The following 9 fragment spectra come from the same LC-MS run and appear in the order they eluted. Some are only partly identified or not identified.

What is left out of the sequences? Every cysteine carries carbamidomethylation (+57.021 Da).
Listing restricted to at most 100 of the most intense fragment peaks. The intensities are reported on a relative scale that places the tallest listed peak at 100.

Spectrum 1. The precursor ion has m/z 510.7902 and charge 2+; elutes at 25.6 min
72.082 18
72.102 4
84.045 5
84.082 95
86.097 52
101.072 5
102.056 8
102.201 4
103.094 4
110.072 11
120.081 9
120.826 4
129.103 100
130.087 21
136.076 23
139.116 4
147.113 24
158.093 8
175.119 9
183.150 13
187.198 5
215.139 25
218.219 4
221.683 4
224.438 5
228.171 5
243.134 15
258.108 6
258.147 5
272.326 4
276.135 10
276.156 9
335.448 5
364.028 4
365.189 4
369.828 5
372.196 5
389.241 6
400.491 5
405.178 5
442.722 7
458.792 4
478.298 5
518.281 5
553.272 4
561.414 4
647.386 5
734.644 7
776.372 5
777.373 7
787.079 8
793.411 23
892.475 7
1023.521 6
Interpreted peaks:
y1-H2O: 129.10
immonium K-NH3: 84.08
immonium L/I: 86.10
y1: 147.11
y6: 793.41
y1-NH3: 130.09
immonium V: 72.08
y2: 276.16
immonium F: 120.08
immonium E: 102.06
y7: 892.48
y3: 389.24
immonium E-H2O: 84.05
y2-H2O: 258.15
y4: 518.28
int(FQE): 405.18
b2: 228.17
immonium Q: 101.07
Putative peptide: KVFQELEK - firm, 99%
Modifications: none | Error: +0.7 ppm | Measured neutral mass: 1019.566 Da

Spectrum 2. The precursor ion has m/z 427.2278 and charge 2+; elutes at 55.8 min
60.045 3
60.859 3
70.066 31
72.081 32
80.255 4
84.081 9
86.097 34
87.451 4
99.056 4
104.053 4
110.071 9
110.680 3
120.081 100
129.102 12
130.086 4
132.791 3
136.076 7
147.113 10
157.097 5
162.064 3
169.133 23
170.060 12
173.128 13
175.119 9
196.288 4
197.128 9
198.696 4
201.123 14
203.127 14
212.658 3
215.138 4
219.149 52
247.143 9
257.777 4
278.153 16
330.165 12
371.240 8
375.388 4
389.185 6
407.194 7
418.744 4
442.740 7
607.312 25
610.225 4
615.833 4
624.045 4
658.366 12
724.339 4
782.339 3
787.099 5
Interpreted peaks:
immonium F: 120.08
a2: 219.15
immonium L/I: 86.10
immonium V: 72.08
y5: 607.31
y2: 278.15
int(SI): 201.12
int(SI-CO): 173.13
y1-H2O: 129.10
int(SIE): 330.17
y1: 147.11
b2: 247.14
immonium K-NH3: 84.08
y3: 407.19
y3-H2O: 389.19
immonium M: 104.05
y1-NH3: 130.09
immonium S: 60.05
Putative peptide: FVSIEMK - good, 90%
Modifications: none | Error: -0.6 ppm | Protein: Protein canopy homolog 3 (cnpy3, A0A8P4GFC1) | Protein's organism: Dicentrarchus labrax | Measured neutral mass: 852.441 Da

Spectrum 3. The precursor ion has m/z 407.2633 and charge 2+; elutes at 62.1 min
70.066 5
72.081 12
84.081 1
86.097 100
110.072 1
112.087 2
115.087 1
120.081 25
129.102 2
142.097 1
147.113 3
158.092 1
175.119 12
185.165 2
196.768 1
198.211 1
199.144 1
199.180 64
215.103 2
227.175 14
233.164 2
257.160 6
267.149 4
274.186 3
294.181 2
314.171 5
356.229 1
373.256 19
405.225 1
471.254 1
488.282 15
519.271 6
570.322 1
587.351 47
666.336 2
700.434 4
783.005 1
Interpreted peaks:
immonium L/I: 86.10
a2: 199.18
y5: 587.35
y3: 373.26
y4: 488.28
b2: 227.18
y1: 175.12
immonium V: 72.08
y2-NH3: 257.16
int(VDV): 314.17
y6: 700.43
y2: 274.19
immonium R-NH3: 112.09
y5++: 294.18
int(VD): 215.10
y3-NH3: 356.23
y1-NH3: 158.09
y5-NH3: 570.32
y4-NH3: 471.25
int(VV): 199.14
Putative peptide: LIVDVVR - firm, 99%
Modifications: none | Error: +0.1 ppm | Protein: IQ motif containing GTPase activating protein 2 (iqgap2, A0A8C4IQQ0) | Protein's organism: Dicentrarchus labrax | Measured neutral mass: 812.512 Da

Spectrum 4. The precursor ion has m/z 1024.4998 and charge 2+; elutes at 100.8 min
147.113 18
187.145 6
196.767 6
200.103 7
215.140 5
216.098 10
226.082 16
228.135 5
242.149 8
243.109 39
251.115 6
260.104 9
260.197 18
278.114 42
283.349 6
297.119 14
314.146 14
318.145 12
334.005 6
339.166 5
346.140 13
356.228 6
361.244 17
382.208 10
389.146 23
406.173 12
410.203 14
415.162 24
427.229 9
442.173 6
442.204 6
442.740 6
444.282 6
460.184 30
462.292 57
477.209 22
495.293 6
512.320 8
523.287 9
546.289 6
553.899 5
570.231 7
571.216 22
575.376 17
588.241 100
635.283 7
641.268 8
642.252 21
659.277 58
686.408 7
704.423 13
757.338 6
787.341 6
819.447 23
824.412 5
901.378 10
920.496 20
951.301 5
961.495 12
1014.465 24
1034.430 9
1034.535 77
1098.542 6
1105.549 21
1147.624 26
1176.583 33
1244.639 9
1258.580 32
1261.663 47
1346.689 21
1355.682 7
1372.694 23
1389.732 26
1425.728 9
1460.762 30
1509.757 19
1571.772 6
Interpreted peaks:
b5: 588.24
y9: 1034.54
b6: 659.28
y4: 462.29
y11: 1261.66
int(YN): 278.11
int(NQ): 243.11
y13: 1460.76
b4: 460.18
y12: 1389.73
y10: 1147.62
b9: 1014.47
y12-NH3: 1372.69
y7: 819.45
int(AYNQ): 477.21
b5-NH3: 571.22
b6-NH3: 642.25
y8: 920.50
y1: 147.11
y2: 260.20
y3: 361.24
y5: 575.38
int(NQA): 314.15
b3: 346.14
y6: 704.42
int(YNQ): 406.17
a3: 318.15
b8: 901.38
int(NT): 216.10
y11-NH3: 1244.64
int(AQNI): 427.23
b6-H2O: 641.27
y6-H2O: 686.41
int(QA): 200.10
b5-H2O: 570.23
y4-H2O: 444.28
b7: 787.34
int(IT-CO): 187.15
int(NQAQ): 442.20
b4-H2O: 442.17
int(IT): 215.14
int(NI): 228.14
Putative peptide: [Gln->pyro-Glu]-QAYNQAQNINTDEITTLK - firm, 99%
Modifications: cyclisation to pyroglutamate on the N-terminus | Error: -0.4 ppm | Protein: Apolipoprotein A-I (LOC127362115, A0A8P4GDQ8) | Protein's organism: Dicentrarchus labrax | Measured neutral mass: 2046.985 Da

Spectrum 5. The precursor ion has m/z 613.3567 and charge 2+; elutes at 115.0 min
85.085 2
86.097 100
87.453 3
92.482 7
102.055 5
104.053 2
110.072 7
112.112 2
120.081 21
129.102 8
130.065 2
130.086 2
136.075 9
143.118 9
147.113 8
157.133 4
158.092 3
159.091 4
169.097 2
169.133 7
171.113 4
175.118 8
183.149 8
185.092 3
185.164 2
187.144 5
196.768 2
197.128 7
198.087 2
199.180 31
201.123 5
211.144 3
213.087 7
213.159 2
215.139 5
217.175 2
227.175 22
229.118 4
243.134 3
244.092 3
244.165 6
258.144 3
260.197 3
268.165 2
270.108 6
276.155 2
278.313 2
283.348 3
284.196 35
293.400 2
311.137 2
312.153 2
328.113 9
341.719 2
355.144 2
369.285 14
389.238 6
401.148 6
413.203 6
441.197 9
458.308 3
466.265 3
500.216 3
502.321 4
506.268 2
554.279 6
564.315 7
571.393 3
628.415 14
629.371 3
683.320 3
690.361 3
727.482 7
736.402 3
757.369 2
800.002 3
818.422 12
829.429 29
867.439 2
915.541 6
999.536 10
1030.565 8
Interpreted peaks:
immonium L/I: 86.10
b3: 284.20
a2: 199.18
y7: 829.43
b2: 227.18
y9: 999.54
int(LG-CO): 143.12
int(IPDD): 441.20
int(PDD): 328.11
y1: 147.11
y1-H2O: 129.10
int(IP-CO): 183.15
int(PD): 213.09
y3: 389.24
int(PDDII): 554.28
immonium E: 102.06
int(DI-CO): 201.12
int(IE-CO): 215.14
int(LG): 171.11
int(DI): 229.12
y4: 502.32
int(PD-CO): 185.09
int(IP): 211.14
int(PDDIIE): 683.32
y2-H2O: 258.14
int(IE): 243.13
int(GIP): 268.17
y2: 276.16
y1-NH3: 130.09
Putative peptide: LLGIPDDIIEK - firm, 99%
Modifications: none | Error: +1.9 ppm | Protein: Fatty acid-binding protein, liver-type (A0A8C4GV48) | Protein's organism: Dicentrarchus labrax | Measured neutral mass: 1224.699 Da

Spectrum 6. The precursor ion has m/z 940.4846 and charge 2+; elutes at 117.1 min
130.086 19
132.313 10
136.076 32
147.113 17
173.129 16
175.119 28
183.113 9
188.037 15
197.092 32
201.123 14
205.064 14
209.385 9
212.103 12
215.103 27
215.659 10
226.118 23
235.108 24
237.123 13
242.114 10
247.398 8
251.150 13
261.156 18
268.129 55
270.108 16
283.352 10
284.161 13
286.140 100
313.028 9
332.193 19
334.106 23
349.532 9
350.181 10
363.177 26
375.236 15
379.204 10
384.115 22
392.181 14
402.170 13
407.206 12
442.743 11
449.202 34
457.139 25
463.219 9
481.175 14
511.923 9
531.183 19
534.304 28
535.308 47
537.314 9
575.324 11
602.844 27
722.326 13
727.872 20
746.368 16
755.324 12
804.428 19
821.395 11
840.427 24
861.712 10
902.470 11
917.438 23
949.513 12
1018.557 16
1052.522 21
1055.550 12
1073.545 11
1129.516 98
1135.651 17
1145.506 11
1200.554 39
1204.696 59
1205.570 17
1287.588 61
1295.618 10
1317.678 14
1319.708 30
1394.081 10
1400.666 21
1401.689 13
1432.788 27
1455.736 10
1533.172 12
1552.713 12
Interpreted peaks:
y14++: 840.43
y12++: 727.87
y1-NH3: 130.09
y2: 261.16
y1: 147.11
y6: 746.37
a2: 173.13
y11: 1317.68
b2: 201.12
y9-H2O: 1055.55
y9: 1073.55
b2-H2O: 183.11
Putative peptide: TVPQHIMDVINEELNK - good, 90%
Modifications: none | Error: +2.0 ppm | Protein: Lon protease homolog, mitochondrial (LONP1, A0A8P4G4S7) | Protein's organism: Dicentrarchus labrax | Measured neutral mass: 1878.955 Da

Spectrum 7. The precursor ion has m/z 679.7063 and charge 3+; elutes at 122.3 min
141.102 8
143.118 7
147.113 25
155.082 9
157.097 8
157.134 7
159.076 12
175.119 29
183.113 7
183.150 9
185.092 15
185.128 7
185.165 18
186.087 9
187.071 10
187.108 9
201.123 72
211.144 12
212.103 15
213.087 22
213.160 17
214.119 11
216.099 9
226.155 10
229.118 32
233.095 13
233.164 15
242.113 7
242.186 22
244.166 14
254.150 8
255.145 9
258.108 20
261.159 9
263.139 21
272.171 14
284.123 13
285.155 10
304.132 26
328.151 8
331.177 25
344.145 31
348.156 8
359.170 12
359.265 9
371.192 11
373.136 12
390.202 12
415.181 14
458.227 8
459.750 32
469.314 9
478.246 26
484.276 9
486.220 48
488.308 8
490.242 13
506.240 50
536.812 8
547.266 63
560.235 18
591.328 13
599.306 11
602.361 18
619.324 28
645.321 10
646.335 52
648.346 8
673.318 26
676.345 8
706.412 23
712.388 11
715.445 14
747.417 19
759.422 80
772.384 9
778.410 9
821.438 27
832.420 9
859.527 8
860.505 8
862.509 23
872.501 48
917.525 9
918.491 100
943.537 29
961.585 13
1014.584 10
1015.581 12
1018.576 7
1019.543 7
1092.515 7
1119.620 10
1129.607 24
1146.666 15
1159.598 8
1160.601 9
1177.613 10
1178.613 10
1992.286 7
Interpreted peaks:
y8: 918.49
y8++: 459.75
y7: 821.44
y1: 147.11
y6: 706.41
b2: 242.19
b7: 747.42
y11 13C: 1178.61
y11: 1177.61
b11: 1119.62
y3: 359.27
y11-H2O 13C: 1160.60
b9: 917.53
y11-H2O: 1159.60
b8: 860.51
y4: 488.31
y9: 1019.54
b10: 1018.58
Putative peptide: LKPGGFFIGTTPDAFELVK - firm, 99%
Modifications: none | Error: -0.6 ppm | Measured neutral mass: 2036.097 Da
Probable second peptide in the scan: DIDAAILVGSMPR (2+, m/z 679.36): y1 175.12, b2 229.12, y2 272.17, b3 344.15, b4 415.18, b5 486.22, y4 490.24, y5 547.27, b6 599.31, y6 646.34, b7 712.39, y7 759.42, y8 872.50, y9 943.54, y11 1129.61

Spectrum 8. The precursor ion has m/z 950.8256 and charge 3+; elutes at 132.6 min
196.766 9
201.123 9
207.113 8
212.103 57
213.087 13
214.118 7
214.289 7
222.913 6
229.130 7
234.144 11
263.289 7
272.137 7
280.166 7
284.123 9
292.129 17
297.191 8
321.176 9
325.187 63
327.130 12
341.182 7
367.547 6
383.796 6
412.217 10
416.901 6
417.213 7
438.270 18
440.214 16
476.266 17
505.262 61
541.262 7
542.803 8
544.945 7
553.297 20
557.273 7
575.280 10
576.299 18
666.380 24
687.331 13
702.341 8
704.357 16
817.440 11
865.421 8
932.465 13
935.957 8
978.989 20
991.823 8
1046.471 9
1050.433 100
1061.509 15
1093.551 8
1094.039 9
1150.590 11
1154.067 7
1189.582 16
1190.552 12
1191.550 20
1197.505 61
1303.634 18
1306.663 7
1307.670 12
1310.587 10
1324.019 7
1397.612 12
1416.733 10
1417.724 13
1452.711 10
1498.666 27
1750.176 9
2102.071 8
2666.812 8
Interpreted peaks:
int(PNI): 325.19
y5: 505.26
b6: 666.38
b5: 553.30
y18++: 978.99
y6: 576.30
y12: 1303.63
int(PNIL): 438.27
y7: 704.36
b4: 440.21
y10: 1061.51
y7-NH3: 687.33
b13-NH3: 1417.72
y9: 932.47
y11: 1190.55
int(DPN): 327.13
y8: 817.44
y2: 234.14
a4: 412.22
y3: 321.18
a2: 201.12
int(DPA): 284.12
int(PADEK): 541.26
Putative peptide: IDPNILLDPADEKLLEEDIQAPSSSK - firm, 99%
Modifications: none | Error: +0.1 ppm | Measured neutral mass: 2849.455 Da

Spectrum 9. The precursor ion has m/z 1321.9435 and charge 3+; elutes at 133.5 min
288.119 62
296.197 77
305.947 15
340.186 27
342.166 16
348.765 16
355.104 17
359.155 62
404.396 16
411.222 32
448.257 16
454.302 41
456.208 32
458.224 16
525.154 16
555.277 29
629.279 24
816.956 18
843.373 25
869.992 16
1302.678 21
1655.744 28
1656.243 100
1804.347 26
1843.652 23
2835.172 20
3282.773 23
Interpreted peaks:
y29++ 13C: 1656.24
int(PVV): 296.20
b3: 288.12
b4: 359.16
y4: 454.30
b5: 456.21
b6: 555.28
y29++: 1655.74
int(PEL): 340.19
int(PELSSD): 629.28
y11: 1302.68
Putative peptide: DTAAPVVPELSSDVDTSNFDDIEEDRGEEETFPIPK - tentative, 60%
Measured neutral mass: 3962.809 Da

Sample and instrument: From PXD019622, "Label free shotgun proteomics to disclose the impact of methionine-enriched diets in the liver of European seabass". organism=Dicentrarchus labrax. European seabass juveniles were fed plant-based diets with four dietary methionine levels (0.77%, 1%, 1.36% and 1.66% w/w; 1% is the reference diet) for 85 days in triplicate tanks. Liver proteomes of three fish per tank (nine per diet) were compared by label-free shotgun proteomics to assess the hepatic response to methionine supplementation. Sample details: material: liver; time: 85 days of feeding. Enzyme used for proteolysis: trypsin. Data were collected on Q Exactive.